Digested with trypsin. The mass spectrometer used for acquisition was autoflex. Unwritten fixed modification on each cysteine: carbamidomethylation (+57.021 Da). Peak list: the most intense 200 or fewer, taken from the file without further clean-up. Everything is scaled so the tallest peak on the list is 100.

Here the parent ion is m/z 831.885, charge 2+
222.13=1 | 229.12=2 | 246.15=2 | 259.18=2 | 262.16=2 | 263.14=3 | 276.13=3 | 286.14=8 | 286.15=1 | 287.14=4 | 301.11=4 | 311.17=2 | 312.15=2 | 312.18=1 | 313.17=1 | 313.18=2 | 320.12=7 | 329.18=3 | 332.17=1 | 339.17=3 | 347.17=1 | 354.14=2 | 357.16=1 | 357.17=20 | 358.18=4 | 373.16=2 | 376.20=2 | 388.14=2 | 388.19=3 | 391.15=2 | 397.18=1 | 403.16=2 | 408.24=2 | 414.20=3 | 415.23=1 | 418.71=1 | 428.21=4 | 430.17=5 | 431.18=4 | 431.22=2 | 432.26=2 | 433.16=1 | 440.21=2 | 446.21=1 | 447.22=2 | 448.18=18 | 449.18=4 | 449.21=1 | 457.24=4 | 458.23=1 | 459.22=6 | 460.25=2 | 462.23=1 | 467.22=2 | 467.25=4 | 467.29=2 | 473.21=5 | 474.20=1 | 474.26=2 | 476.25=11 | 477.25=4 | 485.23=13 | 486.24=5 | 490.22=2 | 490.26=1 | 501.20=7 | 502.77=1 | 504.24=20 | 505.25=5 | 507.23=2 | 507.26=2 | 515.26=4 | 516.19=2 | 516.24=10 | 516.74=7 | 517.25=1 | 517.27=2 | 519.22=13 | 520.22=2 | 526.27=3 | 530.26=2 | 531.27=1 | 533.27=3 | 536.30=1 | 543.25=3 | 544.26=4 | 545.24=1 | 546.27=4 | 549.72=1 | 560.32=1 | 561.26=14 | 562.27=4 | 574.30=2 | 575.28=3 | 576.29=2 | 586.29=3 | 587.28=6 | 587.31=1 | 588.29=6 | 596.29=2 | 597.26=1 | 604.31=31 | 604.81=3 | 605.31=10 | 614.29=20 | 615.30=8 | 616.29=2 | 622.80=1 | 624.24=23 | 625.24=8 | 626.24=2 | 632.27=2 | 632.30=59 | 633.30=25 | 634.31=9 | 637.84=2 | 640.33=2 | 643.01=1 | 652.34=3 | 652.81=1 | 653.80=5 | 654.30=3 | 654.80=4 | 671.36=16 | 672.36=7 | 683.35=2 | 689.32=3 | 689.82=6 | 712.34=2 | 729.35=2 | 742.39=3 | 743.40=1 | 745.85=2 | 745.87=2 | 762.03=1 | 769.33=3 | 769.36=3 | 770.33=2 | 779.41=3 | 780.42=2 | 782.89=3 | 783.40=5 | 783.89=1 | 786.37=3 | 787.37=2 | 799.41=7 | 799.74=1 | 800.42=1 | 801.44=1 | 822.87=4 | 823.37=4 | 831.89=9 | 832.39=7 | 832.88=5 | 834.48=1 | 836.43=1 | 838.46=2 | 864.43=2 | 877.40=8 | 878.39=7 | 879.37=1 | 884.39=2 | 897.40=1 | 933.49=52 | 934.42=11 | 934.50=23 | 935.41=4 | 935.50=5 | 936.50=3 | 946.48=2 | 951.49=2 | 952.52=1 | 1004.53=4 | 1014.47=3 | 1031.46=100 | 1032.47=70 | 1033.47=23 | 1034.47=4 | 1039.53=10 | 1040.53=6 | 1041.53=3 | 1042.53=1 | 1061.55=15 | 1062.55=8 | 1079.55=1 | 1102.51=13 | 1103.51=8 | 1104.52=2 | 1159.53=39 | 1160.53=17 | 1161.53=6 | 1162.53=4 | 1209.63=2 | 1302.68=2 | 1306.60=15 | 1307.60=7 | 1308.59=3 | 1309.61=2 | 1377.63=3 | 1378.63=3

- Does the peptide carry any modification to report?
  Yes. Modification entry: phosphorylation on S14.

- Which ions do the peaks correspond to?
    263.14 y2 +PF
  624.24 y5 +PPS[Phospho]
  877.40 y7 +PR
  934.42 y8 +G
  1031.46 y9 +P
  516.24 y9^2+
  1102.51 y10 +A
  1159.53 y11 +G
  1306.60 y12 +F
  653.80 y12^2+
  1377.63 y13 +A
  689.32 y13^2+
  745.87 y14^2+ +L
  286.14 b3 +GDL
  357.17 b4 +A
  504.24 b5 +F
  561.26 b6 +G
  632.30 b7 +A
  729.35 b8 +P
  786.37 b9 +G
  1039.53 b11 +PR
  526.27 y5-H3PO4
  779.41 y7-H3PO4
  836.43 y8-H3PO4
  933.49 y9-H3PO4
  467.25 y9-H3PO4^2+
  507.23 y9-H2O^2+
  1004.53 y10-H3PO4
  502.77 y10-H3PO4^2+
  1061.55 y11-H3PO4
  531.27 y11-H3PO4^2+
  640.33 y13-H3PO4^2+
  339.17 b4-H2O
  543.25 b6-H2O
  614.29 b7-H2O
  329.18 a4
  476.25 a5
  533.27 a6
  604.31 a7
  782.89 prec-H3PO4^2+
  822.87 prec-H2O^2+
  831.89 prec^2+
  229.12 int(DL)
  276.13 int(AFG)
  347.17 int(AFGA)
  408.24 int(PGPR)
  447.22 int(DLAF)
  358.18 b4 13C
  477.25 a5 13C
  505.25 b5 13C
  516.74 y9^2+ 13C
  562.27 b6 13C
  605.31 a7 13C
  615.30 b7-H2O 13C
  616.29 b7-H2O 13C2
  625.24 y5 13C
  626.24 y5 13C2
  633.30 b7 13C
  634.31 b7 13C2
  654.30 y12^2+ 13C
  654.80 y12^2+ 13C2
  780.42 y7-H3PO4 13C
  783.40 prec-H3PO4^2+ 13C
  787.37 b9 13C
  823.37 prec-H2O^2+ 13C
  832.39 prec^2+ 13C
  832.88 prec^2+ 13C2
  878.39 y7 13C
  934.50 y9-H3PO4 13C
  935.50 y9-H3PO4 13C2
  936.50 y9-H3PO4 13C3
  1032.47 y9 13C
  1033.47 y9 13C2
  1034.47 y9 13C3
  1040.53 b11 13C
  1041.53 b11 13C2
  1042.53 b11 13C3
  1062.55 y11-H3PO4 13C
  1103.51 y10 13C
  1104.52 y10 13C2
  1160.53 y11 13C
  1161.53 y11 13C2
  1162.53 y11 13C3
  1307.60 y12 13C
  1378.63 y13 13C

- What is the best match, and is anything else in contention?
  GDLAFGAPGPRPPS[Phospho]PF
Probability correct: 0.99

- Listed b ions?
  b3, b4, b5, b6, b7, b8, b9 and b11.

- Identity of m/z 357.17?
  Peak at m/z 357.17, assigned b4: the first 4 residues (GDLA), charge 1+.